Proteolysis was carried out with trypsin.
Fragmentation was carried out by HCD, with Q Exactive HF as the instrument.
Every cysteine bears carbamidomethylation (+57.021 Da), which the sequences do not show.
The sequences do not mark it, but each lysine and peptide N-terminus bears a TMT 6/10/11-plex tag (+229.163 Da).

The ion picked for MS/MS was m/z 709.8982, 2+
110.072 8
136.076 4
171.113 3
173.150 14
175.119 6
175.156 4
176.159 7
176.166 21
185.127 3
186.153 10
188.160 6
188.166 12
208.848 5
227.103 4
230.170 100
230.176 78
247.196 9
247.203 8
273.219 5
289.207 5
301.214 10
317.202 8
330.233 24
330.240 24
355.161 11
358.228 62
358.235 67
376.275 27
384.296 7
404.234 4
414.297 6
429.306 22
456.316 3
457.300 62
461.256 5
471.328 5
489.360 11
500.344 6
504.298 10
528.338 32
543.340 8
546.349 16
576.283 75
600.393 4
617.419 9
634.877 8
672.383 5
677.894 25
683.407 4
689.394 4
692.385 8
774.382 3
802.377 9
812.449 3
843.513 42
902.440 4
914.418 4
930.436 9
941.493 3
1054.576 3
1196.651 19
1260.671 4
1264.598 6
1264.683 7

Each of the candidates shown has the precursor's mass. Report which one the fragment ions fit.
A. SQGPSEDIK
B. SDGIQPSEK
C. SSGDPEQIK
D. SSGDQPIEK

Candidate C.

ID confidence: 99%
Fragment ions:
m/z 230.170: intact tag
m/z 289.207: a1
m/z 317.202: b1
m/z 355.161: int PEQ
m/z 376.275: y1
m/z 404.234: b2
m/z 461.256: b3
m/z 489.360: y2
m/z 576.283: b4
m/z 600.393: y3-NH3
m/z 617.419: y3
m/z 774.382: a6
m/z 802.377: b6
m/z 843.513: y5
m/z 902.440: a7
m/z 930.436: b7